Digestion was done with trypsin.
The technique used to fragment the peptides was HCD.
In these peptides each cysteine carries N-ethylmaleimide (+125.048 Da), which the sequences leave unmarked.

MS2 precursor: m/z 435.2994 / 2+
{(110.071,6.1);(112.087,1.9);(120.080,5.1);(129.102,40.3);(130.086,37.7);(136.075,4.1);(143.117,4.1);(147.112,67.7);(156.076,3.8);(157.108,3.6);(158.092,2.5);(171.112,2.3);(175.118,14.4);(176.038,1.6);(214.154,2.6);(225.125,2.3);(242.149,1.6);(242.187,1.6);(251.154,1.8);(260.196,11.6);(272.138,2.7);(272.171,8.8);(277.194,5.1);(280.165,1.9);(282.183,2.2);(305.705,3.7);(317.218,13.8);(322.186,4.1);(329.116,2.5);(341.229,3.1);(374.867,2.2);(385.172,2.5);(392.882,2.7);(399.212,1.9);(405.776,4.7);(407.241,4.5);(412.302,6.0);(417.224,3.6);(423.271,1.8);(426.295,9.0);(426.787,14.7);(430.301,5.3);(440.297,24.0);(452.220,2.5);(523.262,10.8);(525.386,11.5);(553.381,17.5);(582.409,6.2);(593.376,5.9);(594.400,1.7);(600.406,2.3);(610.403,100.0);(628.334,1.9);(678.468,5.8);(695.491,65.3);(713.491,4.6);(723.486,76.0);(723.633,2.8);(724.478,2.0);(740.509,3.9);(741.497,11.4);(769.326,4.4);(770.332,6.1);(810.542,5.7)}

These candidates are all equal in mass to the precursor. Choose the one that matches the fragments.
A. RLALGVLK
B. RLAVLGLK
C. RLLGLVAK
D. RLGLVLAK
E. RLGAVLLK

It is B, RLAVLGLK.

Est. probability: 0.99
Explained peaks: imm. R-NH3 (112.087); y1-H2O (129.102); y1-NH3 (130.086); internal AV-CO (143.117); y1 (147.112); internal AV (171.112); y2-H2O (242.187); y2 (260.196); b5++ (277.194); b6++ (305.705); y3 (317.218); b3 (341.229); a4 (412.302); b4-NH3 (423.271); prec-H2O++ (426.295); prec-NH3++ (426.787); y4 (430.301); b4 (440.297); a5 (525.386); b5 (553.381); a6 (582.409); b6-NH3 (593.376); y6 (600.406); b6 (610.403); a7 (695.491); y7 (713.491); b7 (723.486)